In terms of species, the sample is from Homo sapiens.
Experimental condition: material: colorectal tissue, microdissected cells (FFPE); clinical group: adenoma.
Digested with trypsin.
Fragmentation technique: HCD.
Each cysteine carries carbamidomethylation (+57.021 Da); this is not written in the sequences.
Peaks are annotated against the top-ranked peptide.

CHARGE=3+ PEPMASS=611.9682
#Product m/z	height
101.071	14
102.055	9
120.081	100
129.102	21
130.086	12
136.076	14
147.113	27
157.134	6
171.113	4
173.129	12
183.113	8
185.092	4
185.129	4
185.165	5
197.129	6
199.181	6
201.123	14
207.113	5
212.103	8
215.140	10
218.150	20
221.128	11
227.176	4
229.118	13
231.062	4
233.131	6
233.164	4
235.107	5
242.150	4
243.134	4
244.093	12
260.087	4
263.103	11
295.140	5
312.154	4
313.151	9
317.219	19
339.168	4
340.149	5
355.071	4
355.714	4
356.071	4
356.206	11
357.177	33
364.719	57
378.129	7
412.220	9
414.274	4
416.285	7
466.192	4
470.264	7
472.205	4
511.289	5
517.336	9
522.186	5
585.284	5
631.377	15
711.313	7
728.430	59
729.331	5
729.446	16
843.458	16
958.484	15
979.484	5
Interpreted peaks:
* 147.113 = y1 +K
* 218.150 = y2 +A
* 317.219 = y3 +V
* 416.285 = y4 +V
* 517.336 = y5 +T
* 631.377 = y6 +N
* 728.430 = y7 +P
* 364.719 = y7^2
* 843.458 = y8 +D
* 958.484 = y9 +D
* 229.118 = b2 +LD
* 357.177 = b3 +Q
* 470.264 = b4 +L
* 585.284 = b5 +D
* 129.102 = y1-H2O
* 130.086 = y1-NH3
* 355.714 = y7-H2O^2
* 356.206 = y7-NH3^2
* 339.168 = b3-H2O
* 340.149 = b3-NH3
* 201.123 = a2
* 171.113 = int. VA
* 207.113 = int. SF-CO
* 212.103 = int. PN
* 231.062 = int. DD
* 235.107 = int. SF
* 242.150 = int. QL
* 244.093 = int. DQ
* 260.087 = int. DGS
* 263.103 = int. FD
* 295.140 = int. PNT-H2O
* 313.151 = int. PNT
* 378.129 = int. FDD
* 412.220 = int. PNTV
* 472.205 = int. DQLD
* 511.289 = int. PNTVV
* 101.071 = imm. Q
* 120.081 = imm. F
Sequence: LDQLDGSFDDPNTVVAK
How sure: 0.99
Competing matches: none found
Mods: none | Elemental formula: C79H124N20O30 | Bonds covered: 13 of 16 | From protein: Protein Hook homolog 1 (HOOK1, Q9UJC3) | Organism: Homo sapiens | Precursor neutral mass: 1832.883 Da | Residues whose order the peaks leave open: L1-D2, G6-F8